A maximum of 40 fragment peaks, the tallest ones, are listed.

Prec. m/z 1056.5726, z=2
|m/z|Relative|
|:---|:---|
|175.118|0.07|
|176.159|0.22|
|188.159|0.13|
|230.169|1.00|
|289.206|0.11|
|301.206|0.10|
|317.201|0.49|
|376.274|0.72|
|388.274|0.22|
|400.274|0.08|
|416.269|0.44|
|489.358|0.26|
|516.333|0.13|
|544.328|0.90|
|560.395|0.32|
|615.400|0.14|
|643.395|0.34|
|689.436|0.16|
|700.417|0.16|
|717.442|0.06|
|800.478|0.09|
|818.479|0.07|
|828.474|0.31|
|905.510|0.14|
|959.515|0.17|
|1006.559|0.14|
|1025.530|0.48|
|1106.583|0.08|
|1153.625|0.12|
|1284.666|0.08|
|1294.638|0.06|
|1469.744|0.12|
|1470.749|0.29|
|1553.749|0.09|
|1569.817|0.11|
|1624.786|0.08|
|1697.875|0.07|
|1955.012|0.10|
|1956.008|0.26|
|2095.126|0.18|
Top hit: (+229.16)-SVQVGQMFTSEEALK(+229.16) - 99%
Formula: C87[13C]8H156N20[15N]2O29S; Calculated mass: 2111.1338 Da; Explained intensity: 74%; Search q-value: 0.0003; Source protein: Uncharacterized protein (NEMVEDRAFT_v1g114899, A7SE54); Precursor neutral mass: 2111.131 Da
Fragment matches: 230.169 cleaved tag, 289.206 a1+, 317.201 b1+, 376.274 y1+, 388.274 a2+, 416.269 b2+, 489.358 y2+, 516.333 a3+, 544.328 b3+, 560.395 y3+, 615.400 a4+, 643.395 b4+, 689.436 y4+, 700.417 b5+, 800.478 a6+, 818.479 y5+, 828.474 b6+, 905.510 y6+, 959.515 b7+, 1006.559 y7+, 1106.583 b8+, 1153.625 y8+, 1284.666 y9+, 1469.744 y11+

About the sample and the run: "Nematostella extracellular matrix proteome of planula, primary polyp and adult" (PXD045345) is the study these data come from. Material from Nematostella vectensis was analysed. Sample conditions: material: decellularized mesoglea (extracellular matrix). enzyme=trypsin. The experiment used Q Exactive as its mass spectrometer.